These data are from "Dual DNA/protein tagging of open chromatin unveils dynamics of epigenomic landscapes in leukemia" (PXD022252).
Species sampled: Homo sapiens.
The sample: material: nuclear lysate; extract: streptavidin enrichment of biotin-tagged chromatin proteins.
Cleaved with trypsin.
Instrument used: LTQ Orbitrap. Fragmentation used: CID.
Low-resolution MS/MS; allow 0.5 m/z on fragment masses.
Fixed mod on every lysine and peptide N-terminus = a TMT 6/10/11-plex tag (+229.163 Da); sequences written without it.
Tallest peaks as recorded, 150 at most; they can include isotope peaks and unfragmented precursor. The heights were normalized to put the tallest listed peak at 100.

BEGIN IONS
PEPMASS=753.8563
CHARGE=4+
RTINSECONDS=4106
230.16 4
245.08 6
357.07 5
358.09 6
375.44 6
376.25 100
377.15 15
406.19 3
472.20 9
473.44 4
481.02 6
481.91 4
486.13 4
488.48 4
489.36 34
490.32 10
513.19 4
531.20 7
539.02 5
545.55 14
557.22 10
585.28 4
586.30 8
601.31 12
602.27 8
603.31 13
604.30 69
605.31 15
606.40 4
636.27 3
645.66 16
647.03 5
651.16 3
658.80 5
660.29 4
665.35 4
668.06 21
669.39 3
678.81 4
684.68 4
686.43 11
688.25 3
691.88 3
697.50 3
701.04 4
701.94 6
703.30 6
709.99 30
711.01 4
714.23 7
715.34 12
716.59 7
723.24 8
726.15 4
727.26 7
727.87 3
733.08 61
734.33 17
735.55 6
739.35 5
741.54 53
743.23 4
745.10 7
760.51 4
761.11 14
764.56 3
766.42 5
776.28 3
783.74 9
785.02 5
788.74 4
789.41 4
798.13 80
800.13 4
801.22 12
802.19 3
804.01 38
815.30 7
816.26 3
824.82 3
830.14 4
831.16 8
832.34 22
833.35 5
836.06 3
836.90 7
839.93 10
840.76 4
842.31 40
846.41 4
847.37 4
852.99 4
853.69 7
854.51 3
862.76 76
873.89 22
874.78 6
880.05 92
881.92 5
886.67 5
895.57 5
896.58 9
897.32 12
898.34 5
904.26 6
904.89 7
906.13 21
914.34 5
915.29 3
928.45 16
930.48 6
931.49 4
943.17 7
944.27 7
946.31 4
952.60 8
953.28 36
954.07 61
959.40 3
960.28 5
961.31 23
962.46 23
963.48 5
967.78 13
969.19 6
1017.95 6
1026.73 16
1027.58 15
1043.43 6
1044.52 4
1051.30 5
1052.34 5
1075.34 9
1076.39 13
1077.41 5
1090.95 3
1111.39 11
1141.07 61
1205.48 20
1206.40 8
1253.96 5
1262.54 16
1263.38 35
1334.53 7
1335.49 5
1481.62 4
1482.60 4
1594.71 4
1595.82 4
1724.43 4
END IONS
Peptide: ATEDGEEDEEM[Oxidation]IESIENLEDLK
Conf.: 0.99
Next best: none close
Modifications: oxidation on M11 | Formula: C119[13C]8H204N26[15N]2O53S | Calculated mass: 3011.4058 Da | Intensity explained: 44% | Cleavages seen: 16 of 21 | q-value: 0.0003 | Observed mass: 3011.396 Da | Order taken from the database: A1-E3, D4-G5, E16-N17, L18-E19
Fragment ions: 376.25 (y1), 798.13 (b12^2), 862.76 (b13^2), 604.30 (y3), 741.54 (b11^2), 953.28 (b15-18^2), 489.36 (y2), 709.99 (y10^2), 961.31 (b7), 832.34 (b6), 906.13 (b14^2), 1205.48 (b9), 1026.73 (y15^2 or b16^2), 645.66 (y9^2), 1262.54 (b20^2), 605.31 (y3 iso1), 377.15 (y1 iso1), 545.55 (y7^2), 1076.39 (b8), 603.31 (b9^2), 897.32 (b14-18^2 or b14-17^2), 715.34 (y4-18), 490.32 (y2 iso1), 839.93 (y12^2), 586.30 (y3-18), 1206.40 (b9 iso1), 1334.53 (b10), 531.20 (b3), 703.30 (b5), 833.35 (b6 iso1), 766.42 (y11^2), 1335.49 (b10 iso1), 1077.41 (b8 iso1), 1594.71 (b12), 1481.62 (b11), 846.41 (y5), 1482.60 (b11 iso1), 1595.82 (b12 iso1), 1090.95 (y16^2)